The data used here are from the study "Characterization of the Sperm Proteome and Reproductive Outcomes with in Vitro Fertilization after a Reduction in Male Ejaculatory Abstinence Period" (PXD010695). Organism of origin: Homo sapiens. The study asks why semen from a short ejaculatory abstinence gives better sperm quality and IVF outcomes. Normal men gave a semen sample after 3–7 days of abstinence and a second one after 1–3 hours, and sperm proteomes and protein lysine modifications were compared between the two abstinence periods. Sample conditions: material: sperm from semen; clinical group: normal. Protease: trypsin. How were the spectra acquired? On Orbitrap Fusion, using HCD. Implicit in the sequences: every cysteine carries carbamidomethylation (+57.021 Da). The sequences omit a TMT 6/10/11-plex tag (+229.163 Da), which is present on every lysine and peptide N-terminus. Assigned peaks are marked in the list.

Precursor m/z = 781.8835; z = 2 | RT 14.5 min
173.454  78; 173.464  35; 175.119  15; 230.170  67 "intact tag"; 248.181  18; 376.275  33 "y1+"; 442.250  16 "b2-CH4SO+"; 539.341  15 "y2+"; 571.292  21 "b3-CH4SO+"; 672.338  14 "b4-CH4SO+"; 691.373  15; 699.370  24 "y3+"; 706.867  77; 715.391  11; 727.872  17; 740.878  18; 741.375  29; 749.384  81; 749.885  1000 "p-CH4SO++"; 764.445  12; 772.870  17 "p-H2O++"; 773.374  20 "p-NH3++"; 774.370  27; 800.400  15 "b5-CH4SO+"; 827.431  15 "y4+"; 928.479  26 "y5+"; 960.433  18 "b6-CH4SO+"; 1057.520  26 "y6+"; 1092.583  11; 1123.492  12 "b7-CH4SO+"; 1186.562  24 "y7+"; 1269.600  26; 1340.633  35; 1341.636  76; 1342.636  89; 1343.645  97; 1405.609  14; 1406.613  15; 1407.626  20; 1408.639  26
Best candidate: M[Oxidation]EETQCYK
Confidence: highly likely, 90%
Share of listed intensity explained: 62%
Backbone bonds with an ion: 7 of 7
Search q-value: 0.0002
From protein: Coiled-coil domain-containing protein 81 (CCDC81, Q6ZN84)
Residues: 477-484
Observed mass: 1561.752 Da
Order taken from the database: none